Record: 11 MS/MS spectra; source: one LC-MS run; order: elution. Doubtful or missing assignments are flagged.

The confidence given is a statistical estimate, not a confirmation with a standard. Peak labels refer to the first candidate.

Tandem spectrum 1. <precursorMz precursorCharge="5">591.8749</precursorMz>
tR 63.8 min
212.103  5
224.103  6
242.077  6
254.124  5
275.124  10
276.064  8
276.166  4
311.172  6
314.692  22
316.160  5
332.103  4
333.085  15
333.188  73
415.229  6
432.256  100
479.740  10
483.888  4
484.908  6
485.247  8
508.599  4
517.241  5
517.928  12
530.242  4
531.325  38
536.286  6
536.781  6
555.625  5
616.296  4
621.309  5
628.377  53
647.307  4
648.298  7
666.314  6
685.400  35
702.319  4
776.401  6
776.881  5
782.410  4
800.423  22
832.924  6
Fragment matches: {"276.166": "y2", "333.188": "y3", "432.256": "y4", "531.325": "y5", "276.064": "b2", "316.160": "y3-NH3", "415.229": "y4-NH3"}
Best hit: C(+57.02)DSHDDPALGLVSGQC(+57.02)RC(+57.02)KEHVVGTR at M+2
Estimated confidence: 55%

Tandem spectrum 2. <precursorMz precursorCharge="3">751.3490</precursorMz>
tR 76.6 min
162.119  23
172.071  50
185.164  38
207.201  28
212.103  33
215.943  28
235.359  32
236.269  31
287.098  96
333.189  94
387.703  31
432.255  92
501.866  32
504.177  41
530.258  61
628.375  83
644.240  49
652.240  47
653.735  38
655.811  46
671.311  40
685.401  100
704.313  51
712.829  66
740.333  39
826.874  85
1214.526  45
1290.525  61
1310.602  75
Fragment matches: {"1310.602": "y12", "655.811": "y12^2+", "712.829": "y13^2+", "172.071": "b2", "287.098": "b3", "826.874": "b15^2+", "704.313": "y13-NH3^2+"}
Best hit: NGDLQALDNPEYHNASNGPPK at M+1
Estimated confidence: 85%
Modifications: none | Elemental formula: C95H143N29O35

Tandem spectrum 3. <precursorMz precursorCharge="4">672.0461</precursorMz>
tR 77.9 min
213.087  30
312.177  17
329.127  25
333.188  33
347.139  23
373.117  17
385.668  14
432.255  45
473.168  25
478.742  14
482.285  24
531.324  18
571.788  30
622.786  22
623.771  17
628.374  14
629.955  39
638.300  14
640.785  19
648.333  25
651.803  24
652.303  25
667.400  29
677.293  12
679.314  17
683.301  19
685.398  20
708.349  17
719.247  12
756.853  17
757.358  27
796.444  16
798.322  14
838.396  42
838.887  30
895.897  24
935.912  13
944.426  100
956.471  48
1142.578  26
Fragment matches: {"312.177": "y2", "482.285": "y4", "667.400": "y6", "796.444": "y7", "956.471": "y8", "478.742": "y8^2+", "1142.578": "y10", "571.788": "y10^2+", "651.803": "y11^2+", "708.349": "y12^2+", "756.853": "y13^2+", "838.396": "y14^2+", "895.897": "y15^2+", "944.426": "y16^2+", "629.955": "y16^3+", "683.301": "y17^3+", "638.300": "b5", "798.322": "b6", "935.912": "y16-NH3^2+", "213.087": "int(PD)", "329.127": "int(C(+57.02)SV-H2O)", "347.139": "int(C(+57.02)SV)", "373.117": "int(C(+57.02)PD)", "473.168": "int(PDYD(-18.01))", "652.303": "y11^2+ iso1", "757.358": "y13^2+ iso1"}
Best hit: YKC(+57.02)SVC(+57.02)PDYD(-18.01)LC(+57.02)SVC(+57.02)EGKGLHR
Estimated confidence: 85%
Modifications: carbamidomethylation on C3, carbamidomethylation on C6, dehydration on D10, carbamidomethylation on C12 and carbamidomethylation on C15 | Elemental formula: C112H173N33O36S4 | Mass error: -1.9 ppm

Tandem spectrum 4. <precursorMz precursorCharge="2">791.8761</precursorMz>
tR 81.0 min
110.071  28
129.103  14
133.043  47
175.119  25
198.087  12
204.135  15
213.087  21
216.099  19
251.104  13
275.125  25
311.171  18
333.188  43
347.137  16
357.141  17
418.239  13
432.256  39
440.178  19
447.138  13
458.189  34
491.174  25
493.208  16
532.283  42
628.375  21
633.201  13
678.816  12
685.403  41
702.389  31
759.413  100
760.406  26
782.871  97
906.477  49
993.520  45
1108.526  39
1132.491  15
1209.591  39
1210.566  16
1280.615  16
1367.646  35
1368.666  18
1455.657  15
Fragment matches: {"175.119": "y1", "418.239": "y4", "532.283": "y6", "702.389": "y8", "759.413": "y9", "906.477": "y10", "993.520": "y11", "1108.526": "y12", "1209.591": "y13", "1280.615": "y14", "1367.646": "y15", "216.099": "b2", "198.087": "b2-H2O", "357.141": "b4-NH3", "458.189": "b5-NH3", "782.871": "precursor-H2O^2+"}
Best hit: QSSATS(+27.99)SFGGLGGGSVR
Estimated confidence: 90%
Modifications: formylation on S6 | Elemental formula: C64H103N21O26 | Mass error: -0.4 ppm

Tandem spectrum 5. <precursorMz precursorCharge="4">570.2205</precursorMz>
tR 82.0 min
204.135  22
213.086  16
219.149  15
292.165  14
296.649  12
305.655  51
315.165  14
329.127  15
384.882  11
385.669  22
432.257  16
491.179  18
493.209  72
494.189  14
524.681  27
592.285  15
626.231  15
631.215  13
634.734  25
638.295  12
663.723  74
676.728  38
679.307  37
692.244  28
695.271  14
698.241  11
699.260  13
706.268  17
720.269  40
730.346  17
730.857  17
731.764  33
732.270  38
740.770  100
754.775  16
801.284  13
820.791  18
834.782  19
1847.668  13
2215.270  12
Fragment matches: {"204.135": "y2", "493.209": "y4", "592.285": "y5", "679.307": "y6", "634.734": "y10^2+", "692.244": "y11^2+", "740.770": "y12^2+", "820.791": "y13^2+", "292.165": "b2", "638.295": "b5", "663.723": "b10^2+", "720.269": "b11^2+", "315.165": "y3-H2O", "626.231": "y10-NH3^2+", "731.764": "y12-H2O^2+", "732.270": "y12-NH3^2+", "834.782": "b13-H2O^2+", "213.086": "int(PD)"}
Best hit: YKC(+57.02)SVC(+57.02)PDYDLC(+57.02)SVC(+57.02)EGK, carrying a calcium ion in place of two protons (+37.947 Da) at an undetermined site
Estimated confidence: 90%

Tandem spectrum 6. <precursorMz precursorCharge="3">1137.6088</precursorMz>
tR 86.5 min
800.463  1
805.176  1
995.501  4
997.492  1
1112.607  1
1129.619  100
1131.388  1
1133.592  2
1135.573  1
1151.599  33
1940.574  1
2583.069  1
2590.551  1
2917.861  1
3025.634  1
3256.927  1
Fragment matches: {"1151.599": "y11", "1129.619": "b20^2+", "1133.592": "y11-H2O"}
Best hit: LDSGKELHINLIPNKQDQTLTIVDTGIGM(+15.99)TK at M+2
Estimated confidence: 55%

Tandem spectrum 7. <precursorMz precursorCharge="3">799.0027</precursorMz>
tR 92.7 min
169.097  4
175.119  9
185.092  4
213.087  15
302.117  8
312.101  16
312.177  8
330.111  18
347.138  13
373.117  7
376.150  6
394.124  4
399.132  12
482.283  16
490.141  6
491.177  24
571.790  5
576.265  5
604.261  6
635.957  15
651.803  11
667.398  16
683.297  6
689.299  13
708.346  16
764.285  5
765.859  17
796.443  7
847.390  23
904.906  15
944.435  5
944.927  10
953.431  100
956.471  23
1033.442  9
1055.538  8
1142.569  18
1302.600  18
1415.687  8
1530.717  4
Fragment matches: {"175.119": "y1", "312.177": "y2", "482.283": "y4", "667.398": "y6", "796.443": "y7", "956.471": "y8", "1055.538": "y9", "1142.569": "y10", "571.790": "y10^2+", "1302.600": "y11", "651.803": "y11^2+", "1415.687": "y12", "708.346": "y12^2+", "1530.717": "y13", "765.859": "y13^2+", "847.390": "y14^2+", "904.906": "y15^2+", "953.431": "y16^2+", "1033.442": "y17^2+", "689.299": "y17^3+", "330.111": "b3", "490.141": "b4", "312.101": "b3-H2O", "302.117": "a3", "185.092": "int(PD-CO)", "213.087": "int(PD)", "347.138": "int(SVC(+57.02))", "373.117": "int(C(+57.02)PD)", "376.150": "int(PDY)", "394.124": "int(DYD)", "491.177": "int(PDYD)", "604.261": "int(PDYDL)", "764.285": "int(PDYDLC(+57.02))"}
Best hit: C(+39.99)SVC(+57.02)PDYDLC(+57.02)SVC(+57.02)EGKGLHR
Estimated confidence: 70%

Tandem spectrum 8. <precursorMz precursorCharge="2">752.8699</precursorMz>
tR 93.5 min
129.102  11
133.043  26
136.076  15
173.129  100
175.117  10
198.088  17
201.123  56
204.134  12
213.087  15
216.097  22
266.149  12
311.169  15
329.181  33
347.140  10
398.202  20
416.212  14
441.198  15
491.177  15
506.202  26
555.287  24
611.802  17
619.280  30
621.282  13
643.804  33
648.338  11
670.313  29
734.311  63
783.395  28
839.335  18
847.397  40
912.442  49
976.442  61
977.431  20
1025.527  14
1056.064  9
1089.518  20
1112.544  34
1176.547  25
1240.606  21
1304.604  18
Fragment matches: {"175.117": "y1", "506.202": "y4", "619.280": "y5", "734.311": "y6", "847.397": "y7", "976.442": "y8", "1089.518": "y9", "1176.547": "y10", "1304.604": "y11", "201.123": "b2", "329.181": "b3", "416.212": "b4", "555.287": "y5-CH4SO", "670.313": "y6-CH4SO", "783.395": "y7-CH4SO", "912.442": "y8-CH4SO", "1025.527": "y9-CH4SO", "1240.606": "y11-CH4SO", "643.804": "y11-H2O^2+", "311.169": "b3-H2O", "398.202": "b4-H2O", "173.129": "a2", "198.088": "int(QS-H2O)", "216.097": "int(QS)"}
Best hit: TVQSLEIDLD(-18.01)SM(+15.99)R
Estimated confidence: 75%
Not ruled out: TVQSLEIDLDS(-18.01)M(+15.99)R (prob. 15%)

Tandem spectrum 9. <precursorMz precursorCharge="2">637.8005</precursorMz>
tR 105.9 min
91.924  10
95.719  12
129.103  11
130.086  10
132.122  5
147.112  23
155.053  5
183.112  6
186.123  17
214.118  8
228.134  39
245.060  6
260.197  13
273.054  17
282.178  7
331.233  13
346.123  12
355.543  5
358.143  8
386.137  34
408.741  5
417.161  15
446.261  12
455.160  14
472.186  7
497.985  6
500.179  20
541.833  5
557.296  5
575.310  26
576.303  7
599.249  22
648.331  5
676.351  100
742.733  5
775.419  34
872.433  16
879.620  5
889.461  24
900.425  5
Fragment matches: {"147.112": "y1", "260.197": "y2", "331.233": "y3", "446.261": "y4", "676.351": "y6", "775.419": "y7", "889.461": "y8", "273.054": "b2", "386.137": "b3", "500.179": "b4", "599.249": "b5", "129.103": "y1-H2O", "130.086": "y1-NH3", "557.296": "y5-H2O", "872.433": "y8-NH3", "245.060": "a2", "358.143": "a3", "472.186": "a4", "186.123": "int(NV-CO)", "214.118": "int(NV)", "228.134": "int(LN)", "346.123": "int(TED)", "417.161": "int(TEDA)"}
Best hit: C(+39.99)ELNVTEDALK
Estimated confidence: 75%

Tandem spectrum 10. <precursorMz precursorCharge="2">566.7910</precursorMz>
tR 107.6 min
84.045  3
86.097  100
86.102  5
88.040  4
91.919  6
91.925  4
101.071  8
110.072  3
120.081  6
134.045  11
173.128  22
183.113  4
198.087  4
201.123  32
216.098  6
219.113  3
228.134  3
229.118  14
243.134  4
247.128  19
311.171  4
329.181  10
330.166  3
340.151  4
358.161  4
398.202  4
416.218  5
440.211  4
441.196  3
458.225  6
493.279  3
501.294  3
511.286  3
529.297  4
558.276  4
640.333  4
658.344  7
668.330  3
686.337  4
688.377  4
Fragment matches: {"134.045": "y1", "247.128": "y2", "201.123": "b2", "329.181": "b3", "416.218": "b4", "529.297": "b5", "658.344": "b6", "229.118": "y2-H2O", "183.113": "b2-H2O", "311.171": "b3-H2O", "398.202": "b4-H2O", "511.286": "b5-H2O", "640.333": "b6-H2O", "173.128": "a2", "558.276": "precursor-NH3^2+", "198.087": "int(QS-H2O)", "216.098": "int(QS)", "228.134": "int(VQ)", "243.134": "int(LE)", "330.166": "int(SLE)", "340.151": "int(EID-H2O)", "358.161": "int(EID)", "458.225": "int(QSLE)", "84.045": "Imm-E-H2O", "86.097": "Imm-L/I", "88.040": "Imm-D", "101.071": "Imm-Q"}
Best hit: TVQSLEIDLD
Estimated confidence: 99%
Modifications: none | Elemental formula: C48H81N11O20 | Mass error: +1.3 ppm

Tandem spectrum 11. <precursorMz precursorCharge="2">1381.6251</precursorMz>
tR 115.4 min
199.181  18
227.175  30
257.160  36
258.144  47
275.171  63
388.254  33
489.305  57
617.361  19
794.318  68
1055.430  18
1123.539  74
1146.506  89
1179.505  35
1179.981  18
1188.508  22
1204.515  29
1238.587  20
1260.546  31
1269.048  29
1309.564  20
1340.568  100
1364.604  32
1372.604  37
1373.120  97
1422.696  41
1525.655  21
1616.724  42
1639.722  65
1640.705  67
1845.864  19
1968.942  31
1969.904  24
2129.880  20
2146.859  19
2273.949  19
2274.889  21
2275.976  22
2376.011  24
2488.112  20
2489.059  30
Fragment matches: no ion series assigned
Best hit: no confident match

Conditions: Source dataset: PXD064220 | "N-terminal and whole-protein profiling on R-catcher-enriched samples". The sample was taken from Homo sapiens. R-catcher pull-down; lysis in guanidine with TCEP and chloroacetamide; tryptic digestion; high-pH RPLC fractionation concatenated to 12 fractions; nano-LC C18 50 cm, Q Exactive, data-dependent MS/MS. Proteins were subjected to digestion with trypsin. Recorded with HCD fragmentation (instrument: Q Exactive).